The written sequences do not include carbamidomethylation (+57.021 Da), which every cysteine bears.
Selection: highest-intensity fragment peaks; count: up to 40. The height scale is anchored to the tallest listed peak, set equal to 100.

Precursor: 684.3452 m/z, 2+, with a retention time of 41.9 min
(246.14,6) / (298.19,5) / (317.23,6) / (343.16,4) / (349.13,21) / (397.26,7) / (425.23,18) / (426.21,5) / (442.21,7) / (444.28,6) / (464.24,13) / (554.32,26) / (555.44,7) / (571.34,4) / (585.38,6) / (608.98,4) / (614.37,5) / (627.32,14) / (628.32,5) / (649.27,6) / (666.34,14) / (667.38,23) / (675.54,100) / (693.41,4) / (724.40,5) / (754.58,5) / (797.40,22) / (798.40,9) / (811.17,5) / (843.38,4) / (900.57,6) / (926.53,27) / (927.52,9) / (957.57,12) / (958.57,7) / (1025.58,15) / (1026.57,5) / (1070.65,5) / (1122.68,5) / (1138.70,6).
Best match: QTIVEIGYDSSR
Assignment confidence: 0.99
PTMs: none | Elemental formula: C58H94N16O22 | Precursor error: +2.2 ppm | Explained intensity: 77% | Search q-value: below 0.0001 | Source protein: S-adenosylmethionine synthase (metK, U1GJ98) | Residues whose order the peaks leave open: Q1-T2, I6-G7, S10-R12
Fragment matches:
ion	m/z
b3	343.16
y3	349.13
b4-NH3	425.23
b4-NH3 isotope	426.21
b4	442.21
y4	464.24
b5-NH3	554.32
b5-NH3 isotope	555.44
b5	571.34
y5	627.32
y5 isotope	628.32
b6-H2O or y6-H2O	666.34
b6-NH3 or y6-NH3	667.38
precursor-H2O++	675.54
b7-NH3	724.40
y7	797.40
y7 isotope	798.40
y8	926.53
y8 isotope	927.52
y9	1025.58
y9 isotope	1026.57
y10	1138.70

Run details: The sample was taken from Cutibacterium granulosum DSM 20700. The peptides come from proteins digested with trypsin. Tandem mass spectra were obtained on Orbitrap Fusion Lumos by means of CID fragmentation. MS2 resolution: low (0.5 m/z tolerance).